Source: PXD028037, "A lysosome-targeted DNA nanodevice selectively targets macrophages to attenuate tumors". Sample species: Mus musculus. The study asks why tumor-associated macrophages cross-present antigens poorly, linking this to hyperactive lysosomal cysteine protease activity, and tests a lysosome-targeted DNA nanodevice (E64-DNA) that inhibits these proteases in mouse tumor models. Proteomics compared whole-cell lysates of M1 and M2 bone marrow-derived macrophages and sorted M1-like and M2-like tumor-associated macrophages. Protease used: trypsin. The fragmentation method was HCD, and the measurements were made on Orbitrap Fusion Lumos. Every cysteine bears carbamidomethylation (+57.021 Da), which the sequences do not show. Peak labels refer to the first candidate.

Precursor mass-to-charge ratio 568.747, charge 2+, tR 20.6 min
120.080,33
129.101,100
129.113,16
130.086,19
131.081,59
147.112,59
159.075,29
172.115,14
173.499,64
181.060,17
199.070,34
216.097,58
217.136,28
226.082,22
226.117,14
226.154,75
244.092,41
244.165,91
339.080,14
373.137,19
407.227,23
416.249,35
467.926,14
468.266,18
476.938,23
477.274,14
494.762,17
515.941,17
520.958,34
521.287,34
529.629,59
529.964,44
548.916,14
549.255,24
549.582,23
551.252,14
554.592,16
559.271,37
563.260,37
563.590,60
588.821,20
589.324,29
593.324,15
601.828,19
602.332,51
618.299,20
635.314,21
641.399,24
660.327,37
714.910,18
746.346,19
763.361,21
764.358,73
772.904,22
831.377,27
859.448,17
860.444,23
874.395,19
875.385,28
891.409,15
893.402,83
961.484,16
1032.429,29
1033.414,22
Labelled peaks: 147.11 = y1, 244.17 = y2, 407.23 = y3, 635.31 = y5, 764.36 = y6, 893.40 = y7, 244.09 = b2, 373.14 = b3, 129.10 = y1-H2O, 130.09 = y1-NH3, 226.15 = y2-H2O, 746.35 = y6-H2O, 875.39 = y7-H2O, 226.08 = b2-H2O, 216.10 = a2
Rank 1: NEEENNYPK
Confidence in the match: secure
Modifications: none
Cleavages seen: 6 of 8
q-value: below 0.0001
Organism: Mus musculus
Observed mass: 1135.479 Da